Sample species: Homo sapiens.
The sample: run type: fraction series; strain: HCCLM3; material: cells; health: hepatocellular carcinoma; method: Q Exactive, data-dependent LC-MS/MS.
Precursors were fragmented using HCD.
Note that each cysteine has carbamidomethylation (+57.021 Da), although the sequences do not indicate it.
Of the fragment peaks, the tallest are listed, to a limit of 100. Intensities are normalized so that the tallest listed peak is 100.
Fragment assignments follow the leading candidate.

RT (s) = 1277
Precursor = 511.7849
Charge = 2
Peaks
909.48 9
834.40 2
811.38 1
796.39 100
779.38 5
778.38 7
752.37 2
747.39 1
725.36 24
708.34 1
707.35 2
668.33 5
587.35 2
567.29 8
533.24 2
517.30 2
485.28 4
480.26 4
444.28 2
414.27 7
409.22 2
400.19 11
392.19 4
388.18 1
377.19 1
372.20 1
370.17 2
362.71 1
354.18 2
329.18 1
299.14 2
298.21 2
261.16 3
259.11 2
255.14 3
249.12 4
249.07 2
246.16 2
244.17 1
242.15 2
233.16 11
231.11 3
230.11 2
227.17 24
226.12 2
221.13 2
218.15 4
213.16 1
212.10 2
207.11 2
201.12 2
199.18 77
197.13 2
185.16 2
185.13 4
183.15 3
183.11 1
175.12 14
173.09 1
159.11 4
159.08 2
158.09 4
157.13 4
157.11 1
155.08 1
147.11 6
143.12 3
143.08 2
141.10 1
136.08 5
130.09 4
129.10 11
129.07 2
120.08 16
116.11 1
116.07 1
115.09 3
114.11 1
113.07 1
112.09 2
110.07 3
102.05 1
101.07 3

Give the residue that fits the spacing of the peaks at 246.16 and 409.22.
They sit 163.06 apart, and that matches tyrosine (Y) (residue mass 163.06).

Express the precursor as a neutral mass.
Computed: 1021.555 Da. Method: (m/z − 1.00728) × 2.

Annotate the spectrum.
y1 = 175.12; y2 = 246.16; y3 = 409.22; y4 = 480.26; y5 = 567.29; y6 = 668.33; y7 = 725.36; y8 = 796.39; y9 = 909.48; b2 = 227.17; b3 = 298.21; y1-H2O = 157.11; y1-NH3 = 158.09; y3-NH3 = 392.19; y7-H2O^2 = 354.18; y8-H2O = 778.38; a2 = 199.18; AG-CO internal = 101.07; AG internal = 129.07; IA-CO internal = 157.13; GT internal = 159.08; IA internal = 185.13; AGT-H2O internal = 212.10; AGT internal = 230.11; IAG internal = 242.15; immonium R-NH3 = 112.09; immonium Y = 136.08

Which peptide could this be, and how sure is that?
IIAGTSAYAR - very high

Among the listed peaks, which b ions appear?
b2 and b3.

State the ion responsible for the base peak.
It is y8 at m/z 796.39: the last 8 residues (AGTSAYAR), charge 1+.